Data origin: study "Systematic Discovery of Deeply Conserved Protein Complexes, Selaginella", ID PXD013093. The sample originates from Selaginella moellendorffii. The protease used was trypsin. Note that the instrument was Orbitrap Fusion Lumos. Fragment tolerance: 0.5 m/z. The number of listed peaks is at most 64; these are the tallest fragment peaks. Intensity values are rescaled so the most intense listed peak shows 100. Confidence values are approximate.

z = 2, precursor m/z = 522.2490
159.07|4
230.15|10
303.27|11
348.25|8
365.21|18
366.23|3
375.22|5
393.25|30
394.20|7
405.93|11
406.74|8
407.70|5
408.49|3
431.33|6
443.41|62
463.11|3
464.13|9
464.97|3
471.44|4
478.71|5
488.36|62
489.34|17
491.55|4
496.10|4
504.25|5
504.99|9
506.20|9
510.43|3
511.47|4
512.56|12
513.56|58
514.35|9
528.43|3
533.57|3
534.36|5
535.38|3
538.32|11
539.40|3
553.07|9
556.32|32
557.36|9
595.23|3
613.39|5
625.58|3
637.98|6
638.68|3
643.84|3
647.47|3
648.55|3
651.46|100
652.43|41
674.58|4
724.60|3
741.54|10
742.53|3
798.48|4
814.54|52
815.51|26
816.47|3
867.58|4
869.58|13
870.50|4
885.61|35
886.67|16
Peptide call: SAAYYGQGAR
Posterior probability: 0.99
Could also be: none found
Mods: none
Elemental formula: C45H66N14O15
Mass error: +0.2 ppm
Intensity explained: 78%
Taxon: Selaginella moellendorffii
Precursor neutral mass: 1042.483 Da
Fragment assignments: 651.46 = y6 | 443.41 = y8^2+ | 488.36 = y5 | 513.56 = precursor-H2O^2+ | 814.54 = y7 | 652.43 = y6 M+1 | 885.61 = y8 | 556.32 = b5 | 393.25 = b4 | 815.51 = y7 M+1 | 365.21 = a4 | 489.34 = y5 M+1 | 886.67 = y8 M+1 | 869.58 = b9 | 303.27 = y3 | 538.32 = b5-H2O | 230.15 = b3 | 741.54 = b7 | 557.36 = b5 M+1 | 394.20 = b4 M+1 | 431.33 = y4 | 375.22 = b4-H2O | 613.39 = b6 | 798.48 = b8 | 870.50 = b9 M+1 | 471.44 = y5-NH3 | 742.53 = b7 M+1 | 539.40 = b5-H2O M+1